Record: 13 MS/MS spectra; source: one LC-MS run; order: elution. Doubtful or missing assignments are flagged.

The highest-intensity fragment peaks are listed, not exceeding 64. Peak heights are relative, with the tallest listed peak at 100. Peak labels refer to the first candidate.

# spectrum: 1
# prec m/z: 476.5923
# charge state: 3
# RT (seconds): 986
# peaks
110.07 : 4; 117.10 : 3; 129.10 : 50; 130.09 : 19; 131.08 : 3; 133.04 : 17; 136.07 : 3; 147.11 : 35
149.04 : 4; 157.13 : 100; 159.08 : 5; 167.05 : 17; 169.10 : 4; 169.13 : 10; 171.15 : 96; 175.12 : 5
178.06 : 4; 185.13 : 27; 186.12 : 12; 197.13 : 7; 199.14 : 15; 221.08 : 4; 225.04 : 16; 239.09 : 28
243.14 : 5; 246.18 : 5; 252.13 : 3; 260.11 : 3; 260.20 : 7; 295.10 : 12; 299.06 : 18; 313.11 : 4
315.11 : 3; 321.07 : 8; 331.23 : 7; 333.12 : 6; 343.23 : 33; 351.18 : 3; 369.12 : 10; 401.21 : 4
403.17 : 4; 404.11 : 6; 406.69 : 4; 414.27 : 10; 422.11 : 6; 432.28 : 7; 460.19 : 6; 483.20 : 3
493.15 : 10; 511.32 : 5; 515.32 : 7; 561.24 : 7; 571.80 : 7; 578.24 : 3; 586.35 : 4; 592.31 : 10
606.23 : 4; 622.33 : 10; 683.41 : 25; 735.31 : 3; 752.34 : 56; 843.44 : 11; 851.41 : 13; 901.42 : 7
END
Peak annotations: 129.10 (y1-H2O); 130.09 (y1-NH3); 133.04 (C(cam) immonium); 147.11 (y1); 157.13 (a2); 185.13 (b2); 243.14 (int. GGK); 246.18 (y2); 343.23 (y3); 403.17 (int. GGKC(+57.02)); 414.27 (y4); 515.32 (y5); 571.80 (y12++); 586.35 (y6); 622.33 (y13++); 683.41 (y7); 843.44 (y8)
Putative IDs: {"AITGGGKC(+57.02)PATAPVK": 0.99}
Precursor error: -3.6 ppm

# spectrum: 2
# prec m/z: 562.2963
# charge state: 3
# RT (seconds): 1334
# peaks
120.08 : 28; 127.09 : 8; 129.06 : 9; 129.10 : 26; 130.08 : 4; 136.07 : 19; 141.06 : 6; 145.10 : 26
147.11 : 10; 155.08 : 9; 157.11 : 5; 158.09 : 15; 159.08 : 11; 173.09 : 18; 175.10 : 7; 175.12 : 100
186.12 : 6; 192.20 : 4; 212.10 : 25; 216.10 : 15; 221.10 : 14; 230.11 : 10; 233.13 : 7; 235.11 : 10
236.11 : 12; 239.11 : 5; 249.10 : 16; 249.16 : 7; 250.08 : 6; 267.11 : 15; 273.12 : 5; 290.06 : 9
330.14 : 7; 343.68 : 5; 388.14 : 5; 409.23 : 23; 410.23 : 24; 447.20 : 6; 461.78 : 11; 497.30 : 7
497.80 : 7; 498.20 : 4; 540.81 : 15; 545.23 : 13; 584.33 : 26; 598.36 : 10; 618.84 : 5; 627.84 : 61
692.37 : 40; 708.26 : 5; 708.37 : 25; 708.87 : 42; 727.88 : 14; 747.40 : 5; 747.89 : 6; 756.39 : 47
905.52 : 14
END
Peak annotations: 129.06 (int. GA); 141.06 (int. TG-H2O); 145.10 (a2); 155.08 (b2-H2O); 157.11 (y1-H2O); 158.09 (y1-NH3); 159.08 (int. TG); 173.09 (b2); 175.12 (y1); 212.10 (b3-H2O); 230.11 (b3); 461.78 (y9++); 497.30 (y10++); 497.80 (y10++ iso1); 540.81 (y11++); 584.33 (y12++); 598.36 (y6); 618.84 (y13-H2O++); 627.84 (y13++); 692.37 (y14++); 727.88 (y15++); 747.40 (y16-H2O++); 747.89 (y16-NH3++); 756.39 (y16++); 905.52 (y9-NH3)
Putative IDs: {"ATGAESSSAPARPAAALR with an M+1 precursor": 0.99}

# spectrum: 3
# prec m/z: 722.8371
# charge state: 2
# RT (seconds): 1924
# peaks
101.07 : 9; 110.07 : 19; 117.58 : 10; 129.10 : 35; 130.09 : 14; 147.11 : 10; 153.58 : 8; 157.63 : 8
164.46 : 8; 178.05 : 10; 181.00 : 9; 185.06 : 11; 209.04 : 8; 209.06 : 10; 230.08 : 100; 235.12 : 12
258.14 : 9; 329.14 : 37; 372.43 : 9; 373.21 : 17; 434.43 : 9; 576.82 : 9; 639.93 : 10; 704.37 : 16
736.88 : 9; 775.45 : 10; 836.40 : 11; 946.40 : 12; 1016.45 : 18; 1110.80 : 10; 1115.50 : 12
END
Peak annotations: 101.07 (Q immonium); 110.07 (H immonium); 129.10 (y1-H2O); 130.09 (y1-NH3); 147.11 (y1); 230.08 (b2); 235.12 (int. HP); 258.14 (y2-H2O); 329.14 (b3); 373.21 (y3); 1016.45 (y8)
Putative IDs: {"DNVVAC(+57.02)QFHPEK with an M+1 precursor": 0.85, "anything else": 0.15}

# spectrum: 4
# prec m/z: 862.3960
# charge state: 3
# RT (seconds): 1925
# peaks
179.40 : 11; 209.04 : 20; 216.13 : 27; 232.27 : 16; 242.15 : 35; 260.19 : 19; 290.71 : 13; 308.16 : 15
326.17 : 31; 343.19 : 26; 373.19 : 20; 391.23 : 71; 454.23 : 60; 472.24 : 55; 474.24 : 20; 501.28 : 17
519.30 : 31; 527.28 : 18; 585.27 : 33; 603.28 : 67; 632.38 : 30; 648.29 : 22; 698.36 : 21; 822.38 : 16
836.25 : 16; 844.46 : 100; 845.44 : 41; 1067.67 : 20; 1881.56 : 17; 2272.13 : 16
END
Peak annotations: none
Putative IDs: unassigned

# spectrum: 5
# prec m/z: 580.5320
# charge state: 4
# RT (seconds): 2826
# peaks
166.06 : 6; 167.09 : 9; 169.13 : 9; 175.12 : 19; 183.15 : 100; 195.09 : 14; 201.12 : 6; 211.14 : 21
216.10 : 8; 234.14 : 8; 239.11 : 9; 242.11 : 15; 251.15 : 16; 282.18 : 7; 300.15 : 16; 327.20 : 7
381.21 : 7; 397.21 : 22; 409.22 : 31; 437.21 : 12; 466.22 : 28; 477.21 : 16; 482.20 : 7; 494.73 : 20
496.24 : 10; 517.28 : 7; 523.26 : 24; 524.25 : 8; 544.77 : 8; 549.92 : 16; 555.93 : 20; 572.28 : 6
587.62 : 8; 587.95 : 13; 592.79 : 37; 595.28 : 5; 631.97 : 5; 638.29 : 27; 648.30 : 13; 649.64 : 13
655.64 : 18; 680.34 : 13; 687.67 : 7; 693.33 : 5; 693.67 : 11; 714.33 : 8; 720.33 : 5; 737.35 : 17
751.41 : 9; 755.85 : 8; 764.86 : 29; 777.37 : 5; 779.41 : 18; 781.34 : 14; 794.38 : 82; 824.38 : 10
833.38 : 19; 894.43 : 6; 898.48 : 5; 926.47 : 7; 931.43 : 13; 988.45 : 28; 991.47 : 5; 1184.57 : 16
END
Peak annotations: 167.09 (int. GH-CO); 175.12 (y1); 183.15 (int. PI-CO); 195.09 (int. GH); 211.14 (int. PI); 216.10 (int. TN); 239.11 (int. HT); 242.11 (b3); 251.15 (int. IH); 282.18 (int. PIA); 300.15 (int. IAD); 397.21 (int. PIAD); 409.22 (y3); 437.21 (int. ADIH); 466.22 (y8++); 482.20 (int. HTNE); 494.73 (y9++); 523.26 (y4); 555.93 (y15+++); 592.79 (y11++); 638.29 (y5); 648.30 (y12-H2O++); 655.64 (y18+++); 693.33 (y19+++); 693.67 (y19+++ iso1); 714.33 (y13++); 720.33 (y6-NH3); 737.35 (y6); 755.85 (y14-H2O++); 764.86 (y14++); 794.38 (y7); 824.38 (y15-H2O++); 833.38 (y15++); 931.43 (y8); 988.45 (y9); 1184.57 (y11)
Putative IDs: {"SGPIADIHTNEPVGHGVN(+0.98)NSFR": 0.65, "SGPIADIHTNEPVGHGVNN(+0.98)SFR": 0.30}
These differ only in where the modification sits.

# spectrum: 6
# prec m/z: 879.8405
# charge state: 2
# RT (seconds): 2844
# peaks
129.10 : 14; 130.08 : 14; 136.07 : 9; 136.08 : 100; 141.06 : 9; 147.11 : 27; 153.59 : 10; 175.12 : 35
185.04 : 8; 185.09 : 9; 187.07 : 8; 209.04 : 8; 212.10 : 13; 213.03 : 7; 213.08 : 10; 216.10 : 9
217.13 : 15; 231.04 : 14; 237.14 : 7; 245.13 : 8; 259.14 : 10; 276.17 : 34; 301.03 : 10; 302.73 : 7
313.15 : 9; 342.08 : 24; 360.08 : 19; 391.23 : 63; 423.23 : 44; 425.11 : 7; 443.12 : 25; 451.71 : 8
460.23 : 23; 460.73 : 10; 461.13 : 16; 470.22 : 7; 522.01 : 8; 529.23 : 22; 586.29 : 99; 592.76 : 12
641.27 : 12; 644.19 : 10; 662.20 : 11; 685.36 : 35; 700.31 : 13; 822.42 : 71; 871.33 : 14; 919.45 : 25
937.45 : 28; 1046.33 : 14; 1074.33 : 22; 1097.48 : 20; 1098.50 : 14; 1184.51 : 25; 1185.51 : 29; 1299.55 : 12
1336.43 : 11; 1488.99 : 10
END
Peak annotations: 136.08 (Y immonium); 175.12 (y1); 213.03 (b2-H2O); 216.10 (int. TN); 231.04 (b2); 237.14 (int. HV); 259.14 (y2-NH3); 276.17 (y2); 342.08 (b3-H2O); 360.08 (b3); 423.23 (y3); 443.12 (b4-H2O); 460.23 (y7-H2O++); 461.13 (b4); 586.29 (y4); 592.76 (y9++); 641.27 (y10-NH3++); 644.19 (b6-H2O); 662.20 (b6); 685.36 (y5); 700.31 (y11++); 822.42 (y6); 871.33 (precursor-NH3++); 919.45 (y7-H2O); 937.45 (y7); 1046.33 (a9); 1074.33 (b9); 1097.48 (y8); 1184.51 (y9); 1185.51 (y9 iso1); 1336.43 (b11)
Putative IDs: {"C(+39.99)SETNSC(+57.02)DHVYFTR": 0.75, "anything else": 0.25}

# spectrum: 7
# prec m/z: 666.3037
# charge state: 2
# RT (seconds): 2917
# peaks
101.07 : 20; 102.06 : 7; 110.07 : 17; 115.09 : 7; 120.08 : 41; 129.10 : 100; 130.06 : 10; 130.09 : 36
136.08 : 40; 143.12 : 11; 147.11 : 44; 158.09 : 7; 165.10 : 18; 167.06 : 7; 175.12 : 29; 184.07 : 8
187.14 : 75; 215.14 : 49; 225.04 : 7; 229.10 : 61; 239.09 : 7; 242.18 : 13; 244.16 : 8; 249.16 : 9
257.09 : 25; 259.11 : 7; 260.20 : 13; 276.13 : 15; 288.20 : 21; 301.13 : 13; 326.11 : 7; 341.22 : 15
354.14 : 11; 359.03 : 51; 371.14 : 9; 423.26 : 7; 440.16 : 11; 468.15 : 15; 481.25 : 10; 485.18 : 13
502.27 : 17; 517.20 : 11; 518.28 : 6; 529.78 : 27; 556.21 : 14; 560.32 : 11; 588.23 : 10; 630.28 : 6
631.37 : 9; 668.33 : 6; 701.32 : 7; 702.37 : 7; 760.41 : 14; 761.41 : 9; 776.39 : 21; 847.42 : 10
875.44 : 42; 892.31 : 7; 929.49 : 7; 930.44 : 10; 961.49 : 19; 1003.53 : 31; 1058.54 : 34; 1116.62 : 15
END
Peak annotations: 102.06 (E immonium); 110.07 (H immonium); 129.10 (y1-H2O); 130.09 (y1-NH3); 136.08 (Y immonium); 147.11 (y1); 229.10 (a2); 242.18 (y2-H2O); 257.09 (b2); 260.20 (y2); 354.14 (int. SEH); 371.14 (b3); 423.26 (y3); 468.15 (b4-NH3); 481.25 (y8++); 485.18 (b4); 517.20 (int. SEHY); 556.21 (b5); 560.32 (y4); 776.39 (y6); 847.42 (y7); 892.31 (b8-NH3)
Putative IDs: {"C(+39.99)LNNASEHYIK": 0.75, "anything else": 0.25}

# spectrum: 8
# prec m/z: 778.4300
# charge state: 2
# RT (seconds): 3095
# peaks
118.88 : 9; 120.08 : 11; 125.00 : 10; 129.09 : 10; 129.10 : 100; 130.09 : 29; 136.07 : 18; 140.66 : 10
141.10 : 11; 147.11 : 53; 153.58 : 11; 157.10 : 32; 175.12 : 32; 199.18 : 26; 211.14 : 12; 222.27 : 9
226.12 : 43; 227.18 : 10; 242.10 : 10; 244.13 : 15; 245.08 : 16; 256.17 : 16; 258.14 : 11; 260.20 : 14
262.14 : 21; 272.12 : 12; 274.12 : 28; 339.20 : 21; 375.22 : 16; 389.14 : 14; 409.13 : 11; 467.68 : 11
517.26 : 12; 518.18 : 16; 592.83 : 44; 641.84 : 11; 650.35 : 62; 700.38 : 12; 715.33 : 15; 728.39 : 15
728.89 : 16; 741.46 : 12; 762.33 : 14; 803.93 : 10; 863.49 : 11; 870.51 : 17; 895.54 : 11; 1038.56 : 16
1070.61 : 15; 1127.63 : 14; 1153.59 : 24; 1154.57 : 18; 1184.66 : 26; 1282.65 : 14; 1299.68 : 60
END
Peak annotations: 129.10 (a2); 130.09 (y1-NH3); 147.11 (y1); 157.10 (b2); 199.18 (int. LL-CO); 211.14 (int. PL); 227.18 (int. LL); 244.13 (y2-H2O); 256.17 (b3); 258.14 (int. GSL); 262.14 (y2); 272.12 (int. GVN(+0.98)); 375.22 (y3); 592.83 (y11++); 641.84 (y12-NH3++); 650.35 (y12++); 728.39 (y14++); 728.89 (y14++ iso1); 741.46 (y6); 870.51 (y7); 1070.61 (y9); 1127.63 (y10); 1184.66 (y11); 1282.65 (y12-NH3); 1299.68 (y12)
Putative IDs: {"VGVN(+0.98)GGSLERPLLDK with an M+1 precursor": 0.90}

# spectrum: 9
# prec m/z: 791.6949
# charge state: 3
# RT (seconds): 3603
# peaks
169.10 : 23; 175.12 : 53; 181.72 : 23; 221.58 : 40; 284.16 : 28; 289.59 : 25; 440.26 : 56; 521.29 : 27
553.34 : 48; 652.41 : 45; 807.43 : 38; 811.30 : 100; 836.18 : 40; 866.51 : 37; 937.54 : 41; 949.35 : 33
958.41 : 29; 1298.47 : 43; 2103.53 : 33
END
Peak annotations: 169.10 (int. PA); 175.12 (y1); 440.26 (y4); 553.34 (y5); 652.41 (y6); 811.30 (b14++); 866.51 (y8); 937.54 (y9); 949.35 (b8); 958.41 (b17-NH3++); 1298.47 (b11)
Putative IDs: {"RAC(+57.02)DEAMDSFDHADVVLPPAR with an M+1 precursor": 0.90}

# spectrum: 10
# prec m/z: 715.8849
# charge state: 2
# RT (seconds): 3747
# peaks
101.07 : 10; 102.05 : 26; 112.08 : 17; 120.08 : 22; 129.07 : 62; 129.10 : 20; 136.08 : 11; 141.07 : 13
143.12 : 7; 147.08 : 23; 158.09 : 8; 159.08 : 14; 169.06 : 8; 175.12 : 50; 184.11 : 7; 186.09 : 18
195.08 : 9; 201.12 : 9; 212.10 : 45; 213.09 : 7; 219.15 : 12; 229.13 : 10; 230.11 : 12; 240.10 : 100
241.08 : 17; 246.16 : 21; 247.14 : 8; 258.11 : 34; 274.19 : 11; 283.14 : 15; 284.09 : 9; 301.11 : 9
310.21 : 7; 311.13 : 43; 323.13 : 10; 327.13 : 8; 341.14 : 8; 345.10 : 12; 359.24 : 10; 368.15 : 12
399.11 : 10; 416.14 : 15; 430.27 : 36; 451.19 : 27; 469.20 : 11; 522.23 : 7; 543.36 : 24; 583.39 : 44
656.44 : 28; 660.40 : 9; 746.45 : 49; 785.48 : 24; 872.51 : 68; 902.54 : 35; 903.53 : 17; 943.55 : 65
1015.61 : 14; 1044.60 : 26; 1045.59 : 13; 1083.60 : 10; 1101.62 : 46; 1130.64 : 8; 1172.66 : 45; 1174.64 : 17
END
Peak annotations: 101.07 (Q immonium); 102.05 (a1); 129.07 (int. AG); 141.07 (int. GT-H2O); 158.09 (y1-NH3); 159.08 (int. GT); 175.12 (y1); 229.13 (y2-NH3); 230.11 (a2); 240.10 (b2-H2O); 241.08 (b2-NH3); 246.16 (y2); 258.11 (b2); 311.13 (b3-H2O); 359.24 (y3); 368.15 (b4-H2O); 430.27 (y4); 469.20 (b5-H2O); 543.36 (y5); 656.44 (y6); 785.48 (y7); 872.51 (y8); 943.55 (y9); 1044.60 (y10); 1101.62 (y11); 1172.66 (y12)
Putative IDs: {"EQAGTASEILAIAR with an M+1 precursor": 0.99}

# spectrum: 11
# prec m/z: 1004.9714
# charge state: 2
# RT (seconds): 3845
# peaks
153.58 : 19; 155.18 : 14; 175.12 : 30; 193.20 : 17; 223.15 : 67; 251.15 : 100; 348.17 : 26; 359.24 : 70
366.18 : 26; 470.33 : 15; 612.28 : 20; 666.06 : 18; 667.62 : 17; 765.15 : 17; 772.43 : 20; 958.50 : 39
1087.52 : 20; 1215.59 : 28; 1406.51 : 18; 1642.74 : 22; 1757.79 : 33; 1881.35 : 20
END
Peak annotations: 175.12 (y1); 223.15 (a2); 251.15 (b2); 348.17 (b3-H2O); 359.24 (y3); 366.18 (b3); 612.28 (b5-H2O); 772.43 (y8); 958.50 (y10); 1215.59 (y12); 1642.74 (y15); 1757.79 (y16)
Putative IDs: {"HLDYTYQEGEGGIADALR with an M+1 precursor": 0.90}

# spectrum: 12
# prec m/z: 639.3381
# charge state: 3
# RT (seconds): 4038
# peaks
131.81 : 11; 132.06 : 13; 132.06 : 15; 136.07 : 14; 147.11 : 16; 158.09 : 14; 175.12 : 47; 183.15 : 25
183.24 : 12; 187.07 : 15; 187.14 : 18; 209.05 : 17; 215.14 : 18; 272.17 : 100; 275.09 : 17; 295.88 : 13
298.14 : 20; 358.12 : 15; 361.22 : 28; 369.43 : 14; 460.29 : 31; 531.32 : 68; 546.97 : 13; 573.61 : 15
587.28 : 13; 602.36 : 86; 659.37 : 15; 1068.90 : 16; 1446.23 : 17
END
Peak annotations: 158.09 (y1-NH3); 175.12 (y1); 361.22 (y3); 460.29 (y4); 531.32 (y5); 602.36 (y6)
Putative IDs: {"LLKEEVDEDEIAAVVSR with an M+1 precursor": 0.90}

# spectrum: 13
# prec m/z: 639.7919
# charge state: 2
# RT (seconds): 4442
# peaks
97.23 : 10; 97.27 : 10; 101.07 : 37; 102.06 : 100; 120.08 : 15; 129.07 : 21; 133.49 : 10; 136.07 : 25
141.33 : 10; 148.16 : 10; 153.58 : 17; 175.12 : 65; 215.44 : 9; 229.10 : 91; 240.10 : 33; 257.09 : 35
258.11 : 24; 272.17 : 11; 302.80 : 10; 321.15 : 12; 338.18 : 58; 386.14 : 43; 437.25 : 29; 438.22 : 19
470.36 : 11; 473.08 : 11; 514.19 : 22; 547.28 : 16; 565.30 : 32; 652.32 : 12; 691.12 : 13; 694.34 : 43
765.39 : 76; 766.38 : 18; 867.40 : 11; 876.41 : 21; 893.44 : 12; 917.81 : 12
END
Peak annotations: 101.07 (Q immonium); 102.06 (E immonium); 136.07 (Y immonium); 175.12 (y1); 229.10 (a2); 240.10 (int. EQ-H2O); 257.09 (b2); 258.11 (int. EQ); 321.15 (y2-NH3); 338.18 (y2); 386.14 (b3); 437.25 (y3); 438.22 (y7-H2O++); 514.19 (b4); 565.30 (y4); 694.34 (y5); 765.39 (y6); 876.41 (y7-NH3); 893.44 (y7)
Putative IDs: {"C(+39.99)LEQAEQVYR": 0.75, "anything else": 0.25}

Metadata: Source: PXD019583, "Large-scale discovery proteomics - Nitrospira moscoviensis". Sample: Nitrospira moscoviensis. Experimental condition: run type: fraction series; strain: M-1; genome: NZ_CP011801.1; material: cells; medium: NOB mineral salts medium with nitrite; setting: membrane bioreactor, steady state; extract: soluble protein fraction, high pH reversed-phase fractionated; fraction: high pH fraction 3. For digestion, trypsin was used. Instrument = Q Exactive.